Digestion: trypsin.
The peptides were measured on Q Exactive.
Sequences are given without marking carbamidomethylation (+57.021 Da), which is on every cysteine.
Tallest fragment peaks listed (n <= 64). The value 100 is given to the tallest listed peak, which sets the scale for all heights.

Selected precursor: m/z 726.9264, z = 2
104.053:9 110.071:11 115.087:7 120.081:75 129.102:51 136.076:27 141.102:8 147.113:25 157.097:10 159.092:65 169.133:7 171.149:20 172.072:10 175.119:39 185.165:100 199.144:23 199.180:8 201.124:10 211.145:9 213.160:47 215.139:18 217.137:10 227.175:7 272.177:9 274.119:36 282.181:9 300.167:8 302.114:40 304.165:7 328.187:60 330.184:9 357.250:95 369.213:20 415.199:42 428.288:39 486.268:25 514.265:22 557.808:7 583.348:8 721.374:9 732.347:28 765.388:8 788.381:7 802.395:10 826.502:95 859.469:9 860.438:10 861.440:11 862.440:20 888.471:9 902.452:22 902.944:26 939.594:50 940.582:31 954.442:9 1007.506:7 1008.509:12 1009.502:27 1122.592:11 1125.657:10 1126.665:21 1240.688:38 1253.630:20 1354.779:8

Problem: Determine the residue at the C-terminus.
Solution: K = lysine.

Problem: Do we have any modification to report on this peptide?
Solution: No, none.

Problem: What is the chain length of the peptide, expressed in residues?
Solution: 13 residues long.

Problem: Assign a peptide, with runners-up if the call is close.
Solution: VLDWLTPSIAPLK (confident, 99%)

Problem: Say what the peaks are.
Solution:
129.102: y1-H2O
147.113: y1
159.092: imm(W)
185.165: a2
201.124: SI internal
211.145: PL internal
213.160: b2
215.139: LT internal
274.119: DW-CO internal
282.181: IAP internal
302.114: DW internal
328.187: b3
357.250: y3
369.213: PSIA internal
415.199: LDW internal
428.288: y4
486.268: a4
514.265: b4
826.502: y8
939.594: y9
1125.657: y10
1240.688: y11